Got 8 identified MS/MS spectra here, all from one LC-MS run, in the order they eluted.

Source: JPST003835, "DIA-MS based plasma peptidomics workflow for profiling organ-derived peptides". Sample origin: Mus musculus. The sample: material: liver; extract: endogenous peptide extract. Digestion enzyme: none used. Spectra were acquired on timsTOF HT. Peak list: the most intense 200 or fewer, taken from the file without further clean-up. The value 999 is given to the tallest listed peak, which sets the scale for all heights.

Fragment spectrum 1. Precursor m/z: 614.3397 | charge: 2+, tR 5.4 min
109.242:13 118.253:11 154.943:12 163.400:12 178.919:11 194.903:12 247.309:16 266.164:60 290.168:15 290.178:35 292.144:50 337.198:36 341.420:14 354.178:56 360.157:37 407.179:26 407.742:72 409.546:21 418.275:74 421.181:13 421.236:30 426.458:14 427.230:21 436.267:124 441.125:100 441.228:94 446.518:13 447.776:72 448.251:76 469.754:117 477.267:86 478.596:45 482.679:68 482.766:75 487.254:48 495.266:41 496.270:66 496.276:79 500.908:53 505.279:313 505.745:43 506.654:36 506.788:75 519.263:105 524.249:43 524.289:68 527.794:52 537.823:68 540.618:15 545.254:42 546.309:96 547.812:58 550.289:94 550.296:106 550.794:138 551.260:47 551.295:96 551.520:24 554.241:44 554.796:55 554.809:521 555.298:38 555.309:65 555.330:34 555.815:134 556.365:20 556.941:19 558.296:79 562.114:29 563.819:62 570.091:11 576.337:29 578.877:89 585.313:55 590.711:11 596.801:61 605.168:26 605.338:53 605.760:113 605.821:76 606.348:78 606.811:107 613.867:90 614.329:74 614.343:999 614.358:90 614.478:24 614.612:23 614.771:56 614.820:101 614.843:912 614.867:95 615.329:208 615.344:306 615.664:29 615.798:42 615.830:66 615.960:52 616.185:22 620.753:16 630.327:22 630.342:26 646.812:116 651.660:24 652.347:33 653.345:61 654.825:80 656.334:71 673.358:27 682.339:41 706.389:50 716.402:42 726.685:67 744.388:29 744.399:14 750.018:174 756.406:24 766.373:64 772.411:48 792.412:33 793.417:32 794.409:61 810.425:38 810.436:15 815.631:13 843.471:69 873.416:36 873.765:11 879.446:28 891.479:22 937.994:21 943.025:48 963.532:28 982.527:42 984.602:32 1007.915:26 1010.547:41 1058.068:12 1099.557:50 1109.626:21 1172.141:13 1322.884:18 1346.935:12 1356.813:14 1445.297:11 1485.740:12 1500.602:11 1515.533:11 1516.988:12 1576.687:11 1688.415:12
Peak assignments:
b2	266.164
y3	290.168
b3	337.198
y4	418.275
b4	436.267
b9++	469.754
b10-H2O++	496.270
b10++	505.279
y11++	550.289
b11++	554.809
b11++ isotope	555.309
y6	576.337
p-H2O++	605.338
p-NH3++	605.821
p++	614.343
b6	652.347
y8	792.412
y8 isotope	793.417
b8	810.425
y9	891.479
y11	1099.557
Peptide matches:
1. KHAVSEGTKAVT, probability 0.99
Elemental formula: C52H90N16O18; Monoisotopic mass: 1226.6619 Da; Error: +2.4 ppm; Cleavages seen: 9 of 11; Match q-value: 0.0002

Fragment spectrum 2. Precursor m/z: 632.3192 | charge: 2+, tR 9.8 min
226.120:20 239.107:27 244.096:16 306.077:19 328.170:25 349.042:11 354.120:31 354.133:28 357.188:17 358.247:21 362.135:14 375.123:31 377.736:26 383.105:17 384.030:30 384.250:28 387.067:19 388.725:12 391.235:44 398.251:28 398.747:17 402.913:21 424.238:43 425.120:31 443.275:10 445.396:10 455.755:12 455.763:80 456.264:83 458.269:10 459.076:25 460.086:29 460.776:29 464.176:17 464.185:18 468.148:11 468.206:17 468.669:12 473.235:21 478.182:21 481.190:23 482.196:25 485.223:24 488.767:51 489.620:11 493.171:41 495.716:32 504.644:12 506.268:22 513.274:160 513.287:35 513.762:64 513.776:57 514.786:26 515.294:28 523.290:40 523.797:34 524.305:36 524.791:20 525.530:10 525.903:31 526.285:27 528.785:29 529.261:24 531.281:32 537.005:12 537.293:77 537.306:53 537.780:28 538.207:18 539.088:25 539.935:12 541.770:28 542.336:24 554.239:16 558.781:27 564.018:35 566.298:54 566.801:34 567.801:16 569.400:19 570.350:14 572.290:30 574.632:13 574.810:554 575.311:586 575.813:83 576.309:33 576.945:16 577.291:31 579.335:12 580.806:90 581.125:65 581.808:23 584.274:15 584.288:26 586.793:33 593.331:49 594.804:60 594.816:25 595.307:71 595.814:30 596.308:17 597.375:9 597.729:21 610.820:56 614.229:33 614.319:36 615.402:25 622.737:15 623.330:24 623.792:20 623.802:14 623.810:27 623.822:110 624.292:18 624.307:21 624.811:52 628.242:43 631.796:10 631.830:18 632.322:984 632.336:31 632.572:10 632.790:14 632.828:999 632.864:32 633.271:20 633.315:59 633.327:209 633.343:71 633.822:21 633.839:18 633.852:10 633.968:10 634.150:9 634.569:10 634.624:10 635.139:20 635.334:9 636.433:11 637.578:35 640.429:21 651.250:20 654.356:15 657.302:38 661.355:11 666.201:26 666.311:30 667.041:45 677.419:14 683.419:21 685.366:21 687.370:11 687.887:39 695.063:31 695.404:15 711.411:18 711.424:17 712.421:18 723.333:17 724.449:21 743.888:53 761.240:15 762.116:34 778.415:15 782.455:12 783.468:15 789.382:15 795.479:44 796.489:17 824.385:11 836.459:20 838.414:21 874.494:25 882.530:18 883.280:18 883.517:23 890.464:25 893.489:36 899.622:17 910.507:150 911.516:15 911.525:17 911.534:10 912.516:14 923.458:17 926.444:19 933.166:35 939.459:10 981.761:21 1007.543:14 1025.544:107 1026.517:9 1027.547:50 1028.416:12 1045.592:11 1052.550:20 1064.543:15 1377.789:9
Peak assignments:
y2	239.107
y3	354.133
b8++	455.763
b8++ isotope	456.264
y4-H2O	464.176
y4	482.196
b9++	513.274
b9++ isotope	513.776
y9++	526.285
y10-NH3++	566.298
y10-NH3++ isotope	566.801
y10++	574.810
y10++ isotope	575.311
y10++ 2nd isotope	575.813
b10++	594.804
b10++ isotope	595.307
p-H2O++	623.330
p-NH3++	623.810
p-NH3++ isotope	624.307
p++	632.322
y6	666.311
b6	711.424
b7	782.455
b8-NH3	893.489
b8	910.507
b8 isotope	911.516
b8 2nd isotope	912.516
y8	923.458
b9-H2O	1007.543
b9	1025.544
Peptide matches:
1. DPKRTIAQDYG, probability 0.99
Elemental formula: C54H86N16O19; Monoisotopic mass: 1262.6255 Da; Error: -1.3 ppm; Cleavages seen: 9 of 10; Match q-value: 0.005

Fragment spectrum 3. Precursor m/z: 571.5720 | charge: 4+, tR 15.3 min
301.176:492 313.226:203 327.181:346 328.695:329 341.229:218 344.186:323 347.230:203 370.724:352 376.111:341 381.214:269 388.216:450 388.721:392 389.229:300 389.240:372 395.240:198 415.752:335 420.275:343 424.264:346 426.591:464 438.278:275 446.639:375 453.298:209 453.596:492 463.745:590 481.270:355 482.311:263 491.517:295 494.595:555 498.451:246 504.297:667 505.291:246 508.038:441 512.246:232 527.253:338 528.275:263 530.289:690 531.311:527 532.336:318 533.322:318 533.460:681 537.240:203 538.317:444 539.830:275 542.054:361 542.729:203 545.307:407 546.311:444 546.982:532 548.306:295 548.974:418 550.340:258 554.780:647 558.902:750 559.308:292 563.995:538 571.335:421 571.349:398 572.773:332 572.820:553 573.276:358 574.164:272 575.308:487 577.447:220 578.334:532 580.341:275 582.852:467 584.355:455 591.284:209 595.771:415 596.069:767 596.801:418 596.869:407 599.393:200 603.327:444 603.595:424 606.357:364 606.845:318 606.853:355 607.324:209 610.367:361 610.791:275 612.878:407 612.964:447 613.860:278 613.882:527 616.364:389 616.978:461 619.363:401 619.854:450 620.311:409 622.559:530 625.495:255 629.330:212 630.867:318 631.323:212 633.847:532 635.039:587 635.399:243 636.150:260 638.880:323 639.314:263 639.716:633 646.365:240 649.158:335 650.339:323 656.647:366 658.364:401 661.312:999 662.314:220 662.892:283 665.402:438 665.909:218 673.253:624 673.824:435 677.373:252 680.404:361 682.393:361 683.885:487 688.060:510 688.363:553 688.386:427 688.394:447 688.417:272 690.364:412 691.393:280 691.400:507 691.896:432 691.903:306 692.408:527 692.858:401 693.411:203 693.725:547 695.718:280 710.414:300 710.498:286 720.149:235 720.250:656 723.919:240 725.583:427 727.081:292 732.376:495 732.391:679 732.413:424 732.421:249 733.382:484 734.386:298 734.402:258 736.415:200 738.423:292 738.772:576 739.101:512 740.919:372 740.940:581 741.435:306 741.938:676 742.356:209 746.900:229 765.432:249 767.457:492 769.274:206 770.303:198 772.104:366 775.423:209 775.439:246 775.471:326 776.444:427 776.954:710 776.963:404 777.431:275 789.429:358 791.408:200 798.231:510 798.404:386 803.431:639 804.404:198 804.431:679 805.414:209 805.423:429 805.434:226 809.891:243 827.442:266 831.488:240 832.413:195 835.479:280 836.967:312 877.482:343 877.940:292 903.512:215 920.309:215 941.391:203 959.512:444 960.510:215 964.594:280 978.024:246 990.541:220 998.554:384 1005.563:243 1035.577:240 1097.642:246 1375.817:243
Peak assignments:
b5++	301.176
b3	341.229
b4	504.297
y5-H2O	530.289
b15+++	546.311
y5	548.306
y11++	606.357
y12++	662.892
b13-H2O++	677.373
y13-H2O++	682.393
y13++	691.400
y13++ isotope	691.896
y13++ isotope	691.903
b19+++	693.725
b6	732.391
y14-NH3++	732.413
y14++	740.940
y15-H2O++	767.457
y7	775.471
y15++	776.444
b7	803.431
b9	959.512
b9 isotope	960.510
y10	1097.642
Peptide matches:
1. ALRYPMAVGLNKGHKVTKNVS, probability 0.99
Elemental formula: C101H171N31O27S; Monoisotopic mass: 2282.2681 Da; Error: -4.0 ppm; Cleavages seen: 13 of 20; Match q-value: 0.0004

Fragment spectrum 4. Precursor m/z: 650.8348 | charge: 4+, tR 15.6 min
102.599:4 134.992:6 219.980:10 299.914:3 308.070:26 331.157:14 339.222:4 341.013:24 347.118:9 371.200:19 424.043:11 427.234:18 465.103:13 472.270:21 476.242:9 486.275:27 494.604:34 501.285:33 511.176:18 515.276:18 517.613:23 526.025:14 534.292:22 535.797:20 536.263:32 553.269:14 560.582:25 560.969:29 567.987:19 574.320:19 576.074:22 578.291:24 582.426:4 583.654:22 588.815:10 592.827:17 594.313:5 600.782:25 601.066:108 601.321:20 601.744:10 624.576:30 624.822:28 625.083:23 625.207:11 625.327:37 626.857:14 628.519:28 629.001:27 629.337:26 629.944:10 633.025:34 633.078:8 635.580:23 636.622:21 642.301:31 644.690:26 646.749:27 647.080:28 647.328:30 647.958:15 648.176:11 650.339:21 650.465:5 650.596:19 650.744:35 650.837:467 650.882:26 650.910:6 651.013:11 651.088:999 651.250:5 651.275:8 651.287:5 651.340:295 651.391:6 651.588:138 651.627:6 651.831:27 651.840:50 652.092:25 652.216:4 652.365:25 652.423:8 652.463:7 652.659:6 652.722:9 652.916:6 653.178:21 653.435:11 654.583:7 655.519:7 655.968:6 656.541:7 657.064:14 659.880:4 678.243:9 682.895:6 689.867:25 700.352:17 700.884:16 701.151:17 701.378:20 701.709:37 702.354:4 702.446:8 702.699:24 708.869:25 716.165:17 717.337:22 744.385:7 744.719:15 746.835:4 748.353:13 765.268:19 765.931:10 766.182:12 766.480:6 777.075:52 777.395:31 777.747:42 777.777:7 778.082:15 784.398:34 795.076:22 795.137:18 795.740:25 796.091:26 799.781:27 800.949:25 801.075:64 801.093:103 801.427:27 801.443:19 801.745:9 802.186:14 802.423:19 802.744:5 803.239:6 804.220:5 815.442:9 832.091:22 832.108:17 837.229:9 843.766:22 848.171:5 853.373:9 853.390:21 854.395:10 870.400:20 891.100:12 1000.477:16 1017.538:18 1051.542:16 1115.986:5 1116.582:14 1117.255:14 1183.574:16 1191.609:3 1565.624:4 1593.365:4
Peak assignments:
b8-NH3++	427.234
b9++	486.275
b15+++	534.292
b10++	535.797
y4	553.269
y9++	600.782
b17+++	629.001
b17+++ isotope	629.337
y21++++	633.078
p++++	650.837
b13++	700.884
y17+++	701.378
y17+++ isotope	701.709
b14++	744.385
y19+++	777.075
b15++	800.949
y21+++	843.766
y6	853.390
y6 isotope	854.395
y7	1000.477
y17++	1051.542
y9-NH3	1183.574
y20-H2O++	1191.609
Peptide matches:
1. AEAVQKSRTVDSKSLFHYRQYS, probability 0.90
Elemental formula: C114H178N34O36; Monoisotopic mass: 2599.3143 Da; Error: -1.6 ppm; Cleavages seen: 11 of 21; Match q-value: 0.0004

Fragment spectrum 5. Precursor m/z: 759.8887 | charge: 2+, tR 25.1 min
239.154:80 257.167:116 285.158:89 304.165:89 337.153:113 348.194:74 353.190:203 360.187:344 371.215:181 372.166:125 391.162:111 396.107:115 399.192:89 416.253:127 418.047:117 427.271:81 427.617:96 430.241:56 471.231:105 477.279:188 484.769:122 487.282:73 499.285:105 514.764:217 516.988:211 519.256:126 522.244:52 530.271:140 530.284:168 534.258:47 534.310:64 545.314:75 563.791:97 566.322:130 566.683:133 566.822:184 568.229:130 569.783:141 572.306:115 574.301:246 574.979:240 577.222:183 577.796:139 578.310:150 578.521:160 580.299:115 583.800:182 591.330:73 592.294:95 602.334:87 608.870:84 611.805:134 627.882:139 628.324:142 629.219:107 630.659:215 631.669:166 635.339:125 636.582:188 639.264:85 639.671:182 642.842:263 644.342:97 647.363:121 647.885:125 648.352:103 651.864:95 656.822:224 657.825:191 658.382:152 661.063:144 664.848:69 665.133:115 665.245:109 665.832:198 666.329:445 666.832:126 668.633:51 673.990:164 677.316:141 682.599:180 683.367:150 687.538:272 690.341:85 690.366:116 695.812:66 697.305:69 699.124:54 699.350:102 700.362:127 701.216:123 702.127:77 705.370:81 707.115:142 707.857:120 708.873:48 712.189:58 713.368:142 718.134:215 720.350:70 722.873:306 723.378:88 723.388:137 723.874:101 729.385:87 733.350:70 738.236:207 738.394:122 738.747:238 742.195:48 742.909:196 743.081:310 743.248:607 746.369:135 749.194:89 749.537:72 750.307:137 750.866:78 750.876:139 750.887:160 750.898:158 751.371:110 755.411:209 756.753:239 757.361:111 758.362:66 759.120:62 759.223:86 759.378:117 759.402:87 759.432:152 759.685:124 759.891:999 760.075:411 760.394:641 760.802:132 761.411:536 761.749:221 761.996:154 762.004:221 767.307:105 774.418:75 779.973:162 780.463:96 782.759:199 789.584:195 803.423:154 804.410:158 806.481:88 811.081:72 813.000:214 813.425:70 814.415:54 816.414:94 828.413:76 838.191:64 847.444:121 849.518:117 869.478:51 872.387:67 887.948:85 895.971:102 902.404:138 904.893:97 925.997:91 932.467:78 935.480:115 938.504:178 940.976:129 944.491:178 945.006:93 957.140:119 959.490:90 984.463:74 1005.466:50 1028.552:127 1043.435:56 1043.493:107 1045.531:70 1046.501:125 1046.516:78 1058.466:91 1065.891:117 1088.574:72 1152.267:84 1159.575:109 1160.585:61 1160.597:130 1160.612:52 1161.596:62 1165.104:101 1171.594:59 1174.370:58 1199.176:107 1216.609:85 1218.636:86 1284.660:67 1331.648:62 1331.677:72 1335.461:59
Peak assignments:
y4-H2O	285.158
b3	348.194
y5	360.187
y7	530.284
b15++	580.299
b17-H2O++	628.324
y18++	642.842
y9	644.342
b7	647.363
b18-H2O++	656.822
b18++	665.832
y19-NH3++	707.857
b19-H2O++	713.368
p-H2O++	750.876
p++	759.891
p++ isotope	760.394
b12	932.467
y16	1043.493
b14	1046.501
b15	1159.575
b15 isotope	1160.585
b15 2nd isotope	1161.596
y17	1171.594
b16	1216.609
y18	1284.660
Peptide matches:
1. SFLKGGGGGGGGGGLGGGLG, probability 0.90
Elemental formula: C64H103N21O22; Monoisotopic mass: 1517.7587 Da; Error: +2.8 ppm; Cleavages seen: 11 of 19; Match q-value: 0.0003

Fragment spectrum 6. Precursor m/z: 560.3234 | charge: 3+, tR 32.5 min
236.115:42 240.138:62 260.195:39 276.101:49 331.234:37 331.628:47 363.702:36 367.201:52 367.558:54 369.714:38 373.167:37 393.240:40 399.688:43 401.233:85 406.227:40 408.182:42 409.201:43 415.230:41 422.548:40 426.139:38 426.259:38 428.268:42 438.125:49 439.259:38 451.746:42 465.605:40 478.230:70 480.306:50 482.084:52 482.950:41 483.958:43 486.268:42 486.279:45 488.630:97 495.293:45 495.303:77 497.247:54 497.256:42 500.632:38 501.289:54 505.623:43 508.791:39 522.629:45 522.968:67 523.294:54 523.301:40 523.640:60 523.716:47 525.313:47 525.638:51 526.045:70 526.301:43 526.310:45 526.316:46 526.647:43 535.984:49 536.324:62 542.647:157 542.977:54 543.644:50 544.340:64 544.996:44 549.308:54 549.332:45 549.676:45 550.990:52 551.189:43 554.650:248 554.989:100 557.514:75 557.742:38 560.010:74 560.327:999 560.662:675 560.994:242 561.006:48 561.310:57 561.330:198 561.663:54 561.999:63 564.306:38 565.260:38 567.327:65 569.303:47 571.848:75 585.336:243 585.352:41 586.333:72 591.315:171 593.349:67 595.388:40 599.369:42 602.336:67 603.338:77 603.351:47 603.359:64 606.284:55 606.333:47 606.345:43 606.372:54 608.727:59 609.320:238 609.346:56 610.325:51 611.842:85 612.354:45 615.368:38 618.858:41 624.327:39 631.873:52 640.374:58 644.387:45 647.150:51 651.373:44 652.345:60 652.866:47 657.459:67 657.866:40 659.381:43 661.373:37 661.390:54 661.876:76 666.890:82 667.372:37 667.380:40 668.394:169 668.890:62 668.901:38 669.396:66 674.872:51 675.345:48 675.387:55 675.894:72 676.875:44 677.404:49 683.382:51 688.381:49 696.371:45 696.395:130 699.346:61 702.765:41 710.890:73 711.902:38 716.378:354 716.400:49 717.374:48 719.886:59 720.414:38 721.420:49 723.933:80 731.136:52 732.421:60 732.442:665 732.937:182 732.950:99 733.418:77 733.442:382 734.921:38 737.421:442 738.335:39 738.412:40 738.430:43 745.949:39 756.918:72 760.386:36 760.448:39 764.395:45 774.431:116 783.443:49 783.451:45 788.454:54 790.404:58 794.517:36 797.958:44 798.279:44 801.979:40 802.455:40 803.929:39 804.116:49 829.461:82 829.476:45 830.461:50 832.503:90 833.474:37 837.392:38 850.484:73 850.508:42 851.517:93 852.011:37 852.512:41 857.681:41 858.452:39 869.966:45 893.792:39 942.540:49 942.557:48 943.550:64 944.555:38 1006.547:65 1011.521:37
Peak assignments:
y2	260.195
y3	331.234
b7-H2O++	406.227
b7++	415.230
b4-H2O	439.259
int KDYA	478.230
y12+++	488.630
int KLQM	501.289
p-NH3+++	554.650
p-NH3+++ isotope	554.989
p+++	560.327
p+++ isotope	560.662
p+++ 2nd isotope	560.994
p+++ 3rd isotope	561.330
b5-H2O	567.327
b5	585.336
y5-H2O	591.315
b10++	593.349
y10-NH3++	603.338
y5	609.320
y5 isotope	610.325
y10++	611.842
y11-H2O++	659.381
y11++	668.394
y11++ isotope	668.890
y11++ isotope	668.901
y11++ 2nd isotope	669.396
b11++	674.872
a6	688.381
b6-NH3	699.346
b6	716.378
y12-NH3++	723.933
y12++	732.442
y12++ isotope	732.937
y6	737.421
y6 isotope	738.430
b13++	774.431
b7	829.461
b7 isotope	830.461
y7-H2O	832.503
y7-NH3	833.474
y7	850.508
b8	942.540
Peptide matches:
1. SQKLQMILKDYAKL, probability 0.99
Elemental formula: C76H131N19O21S; Monoisotopic mass: 1677.9488 Da; Error: -0.2 ppm; Cleavages seen: 12 of 13; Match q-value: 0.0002

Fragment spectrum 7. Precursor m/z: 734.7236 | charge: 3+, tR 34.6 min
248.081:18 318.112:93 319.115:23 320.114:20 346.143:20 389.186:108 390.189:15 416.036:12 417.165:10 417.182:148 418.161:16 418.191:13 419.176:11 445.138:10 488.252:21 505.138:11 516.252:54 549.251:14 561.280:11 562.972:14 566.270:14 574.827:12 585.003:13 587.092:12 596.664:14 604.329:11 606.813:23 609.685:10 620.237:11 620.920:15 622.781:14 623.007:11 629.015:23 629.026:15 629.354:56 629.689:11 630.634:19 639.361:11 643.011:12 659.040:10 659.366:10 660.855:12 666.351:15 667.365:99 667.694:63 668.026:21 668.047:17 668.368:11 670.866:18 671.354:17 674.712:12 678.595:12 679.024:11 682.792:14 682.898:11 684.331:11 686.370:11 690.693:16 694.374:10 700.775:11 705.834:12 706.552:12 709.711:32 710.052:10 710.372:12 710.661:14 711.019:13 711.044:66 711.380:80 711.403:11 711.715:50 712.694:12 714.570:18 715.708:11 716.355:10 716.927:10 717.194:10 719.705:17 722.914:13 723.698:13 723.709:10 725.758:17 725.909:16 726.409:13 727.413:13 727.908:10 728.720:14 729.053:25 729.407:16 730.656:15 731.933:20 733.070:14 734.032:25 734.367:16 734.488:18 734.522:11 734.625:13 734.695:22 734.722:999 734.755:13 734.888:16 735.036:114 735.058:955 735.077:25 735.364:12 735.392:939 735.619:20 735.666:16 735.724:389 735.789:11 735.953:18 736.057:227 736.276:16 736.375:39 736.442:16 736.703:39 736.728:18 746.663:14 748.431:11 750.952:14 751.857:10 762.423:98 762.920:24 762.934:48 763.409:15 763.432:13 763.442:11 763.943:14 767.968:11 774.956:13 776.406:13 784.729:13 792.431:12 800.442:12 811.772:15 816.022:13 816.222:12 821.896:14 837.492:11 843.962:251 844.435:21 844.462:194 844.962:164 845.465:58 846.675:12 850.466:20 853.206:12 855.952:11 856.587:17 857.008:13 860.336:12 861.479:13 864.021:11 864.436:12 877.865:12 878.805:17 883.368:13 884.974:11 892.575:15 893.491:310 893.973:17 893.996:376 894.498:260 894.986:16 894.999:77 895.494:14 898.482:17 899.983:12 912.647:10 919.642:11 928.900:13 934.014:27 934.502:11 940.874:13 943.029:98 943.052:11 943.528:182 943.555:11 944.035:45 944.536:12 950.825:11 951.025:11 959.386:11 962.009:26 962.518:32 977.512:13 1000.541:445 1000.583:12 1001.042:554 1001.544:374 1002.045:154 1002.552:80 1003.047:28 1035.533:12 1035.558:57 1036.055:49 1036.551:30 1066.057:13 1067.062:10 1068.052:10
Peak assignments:
b3	318.112
b3 isotope	319.115
int MDV	346.143
a4	389.186
a4 isotope	390.189
b4	417.182
a5	488.252
b5	516.252
b11-H2O++	629.354
y18+++	667.365
y18+++ isotope	667.694
y18+++ 2nd isotope	668.026
y19+++	711.044
y19+++ isotope	711.380
y19+++ 2nd isotope	711.715
p-H2O+++	728.720
p-NH3+++	729.053
p+++	734.722
y14++	762.423
y14++ isotope	762.920
y15++	843.962
y15++ isotope	844.462
y15++ 2nd isotope	844.962
y15++ 3rd isotope	845.465
y16-NH3++	884.974
y16++	893.491
y16++ isotope	893.996
y16++ 2nd isotope	894.498
y16++ 3rd isotope	894.999
y17-H2O++	934.014
y17-NH3++	934.502
y17++	943.029
y17++ isotope	943.528
y17++ 2nd isotope	944.035
y17++ 3rd isotope	944.536
b17++	962.009
b17++ isotope	962.518
y18++	1000.541
y18++ isotope	1001.042
y18++ 2nd isotope	1001.544
y18++ 3rd isotope	1002.045
b18++	1035.558
b18++ isotope	1036.055
b18++ 2nd isotope	1036.551
y19++	1066.057
Peptide matches:
1. AMDVVYALKRQGRTLYGFGG, probability 0.90
Elemental formula: C99H156N28O27S; Monoisotopic mass: 2201.1415 Da; Error: +3.4 ppm; Cleavages seen: 8 of 19; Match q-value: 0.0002

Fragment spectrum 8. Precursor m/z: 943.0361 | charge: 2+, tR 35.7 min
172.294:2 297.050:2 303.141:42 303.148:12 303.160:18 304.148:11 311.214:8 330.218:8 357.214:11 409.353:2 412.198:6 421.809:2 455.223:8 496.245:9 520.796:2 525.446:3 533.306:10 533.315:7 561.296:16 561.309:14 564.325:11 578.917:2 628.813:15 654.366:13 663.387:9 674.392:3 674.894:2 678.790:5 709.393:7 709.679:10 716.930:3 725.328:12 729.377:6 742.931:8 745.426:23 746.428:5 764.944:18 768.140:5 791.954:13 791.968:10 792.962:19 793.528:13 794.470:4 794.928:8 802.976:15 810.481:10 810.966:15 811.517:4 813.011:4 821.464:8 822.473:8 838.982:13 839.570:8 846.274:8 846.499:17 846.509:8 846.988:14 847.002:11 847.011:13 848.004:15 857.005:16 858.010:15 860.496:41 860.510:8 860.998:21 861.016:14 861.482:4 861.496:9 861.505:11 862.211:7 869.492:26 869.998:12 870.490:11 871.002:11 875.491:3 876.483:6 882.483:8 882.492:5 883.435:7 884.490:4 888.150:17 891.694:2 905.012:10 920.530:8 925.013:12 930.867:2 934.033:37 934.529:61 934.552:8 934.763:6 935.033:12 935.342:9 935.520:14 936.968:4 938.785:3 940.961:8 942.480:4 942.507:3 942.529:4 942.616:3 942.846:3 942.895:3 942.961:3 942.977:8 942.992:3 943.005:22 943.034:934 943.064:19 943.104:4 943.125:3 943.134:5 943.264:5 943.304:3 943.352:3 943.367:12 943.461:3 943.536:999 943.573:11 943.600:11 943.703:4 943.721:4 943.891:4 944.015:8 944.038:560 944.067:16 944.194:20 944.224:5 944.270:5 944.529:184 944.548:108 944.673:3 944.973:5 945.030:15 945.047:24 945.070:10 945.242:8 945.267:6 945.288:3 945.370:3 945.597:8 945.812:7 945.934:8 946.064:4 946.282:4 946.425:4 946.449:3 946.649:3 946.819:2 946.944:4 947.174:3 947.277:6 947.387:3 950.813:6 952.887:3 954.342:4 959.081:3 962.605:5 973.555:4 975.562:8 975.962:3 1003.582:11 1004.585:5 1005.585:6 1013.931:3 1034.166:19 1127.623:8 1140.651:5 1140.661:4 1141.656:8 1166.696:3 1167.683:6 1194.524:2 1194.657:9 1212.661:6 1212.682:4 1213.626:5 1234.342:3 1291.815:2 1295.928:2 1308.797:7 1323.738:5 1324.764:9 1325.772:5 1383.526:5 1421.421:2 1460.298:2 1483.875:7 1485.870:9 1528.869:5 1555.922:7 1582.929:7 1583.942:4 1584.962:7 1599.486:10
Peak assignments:
y2	303.148
b4	357.214
a6	533.315
b6	561.309
y11-NH3++	654.366
b7	674.392
b8	745.426
b8 isotope	746.428
y13++	764.944
b15++	791.968
y14++	821.464
y15++	857.005
b16++	860.496
b16++ isotope	860.998
b16++ 2nd isotope	861.496
y7	875.491
b9	882.483
p-H2O++	934.033
p-NH3++	934.529
p-NH3++ isotope	935.033
p++	943.034
y8	1003.582
y8 isotope	1004.585
y8 2nd isotope	1005.585
y9	1140.651
b11	1166.696
y10-NH3	1194.657
y11	1324.764
y11 isotope	1325.772
b14	1483.875
y13	1528.869
b15	1582.929
b15 isotope	1583.942
Peptide matches:
1. ATALGFLAHKRGLFVHF, probability 0.99
Elemental formula: C91H137N25O19; Monoisotopic mass: 1884.0523 Da; Error: +2.9 ppm; Cleavages seen: 12 of 16; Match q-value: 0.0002